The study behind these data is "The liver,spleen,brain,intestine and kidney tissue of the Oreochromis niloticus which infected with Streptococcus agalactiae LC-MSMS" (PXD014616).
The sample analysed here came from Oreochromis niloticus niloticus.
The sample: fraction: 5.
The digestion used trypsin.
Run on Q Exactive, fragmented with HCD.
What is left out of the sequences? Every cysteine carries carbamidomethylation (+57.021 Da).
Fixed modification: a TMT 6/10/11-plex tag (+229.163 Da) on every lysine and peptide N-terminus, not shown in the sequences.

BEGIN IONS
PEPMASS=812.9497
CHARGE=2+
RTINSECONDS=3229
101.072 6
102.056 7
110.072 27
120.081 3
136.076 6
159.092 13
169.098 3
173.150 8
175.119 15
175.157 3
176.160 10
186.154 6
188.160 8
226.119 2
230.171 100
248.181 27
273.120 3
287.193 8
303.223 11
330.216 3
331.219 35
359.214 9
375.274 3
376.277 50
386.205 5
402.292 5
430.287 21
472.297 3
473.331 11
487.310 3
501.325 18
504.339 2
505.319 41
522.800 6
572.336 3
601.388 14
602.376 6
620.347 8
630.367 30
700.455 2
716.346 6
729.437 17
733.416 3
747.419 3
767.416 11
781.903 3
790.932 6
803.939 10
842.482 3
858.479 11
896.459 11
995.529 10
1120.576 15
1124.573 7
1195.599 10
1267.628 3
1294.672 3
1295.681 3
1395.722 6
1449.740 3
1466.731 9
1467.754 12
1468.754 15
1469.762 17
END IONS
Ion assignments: y1 +K = 376.277; y2 +E = 505.319; y3 +D = 620.347; y4 +F = 767.416; y5 +E = 896.459; y6 +V = 995.529; y7 +E = 1124.573; y8 +A = 1195.599; y9 +V = 1294.672; b1 +T = 331.219; b2 +V = 430.287; b3 +A = 501.325; b4 +E = 630.367; b5 +V = 729.437; b6 +E = 858.479; b8 +FD = 1120.576; y2-H2O = 487.310; a1 = 303.223; a2 = 402.292; a3 = 473.331; a4 = 602.376; p-H2O++ = 803.939; immonium E = 102.056; immonium F = 120.081; intact tag = 230.171; y9 isotope = 1295.681
Best hit: TVAEVEFDEK (confident)
Molecular formula: C67[13C]8H119N13[15N]2O24
Calculated monoisotopic mass: 1623.8761 Da
Cleavages seen: 9 of 9
From protein: Glutathione S-transferase (LOC100707162, A0A669EXM3)
Taxon: Oreochromis niloticus
Precursor neutral mass: 1623.885 Da
Termini: one end was not made by the enzyme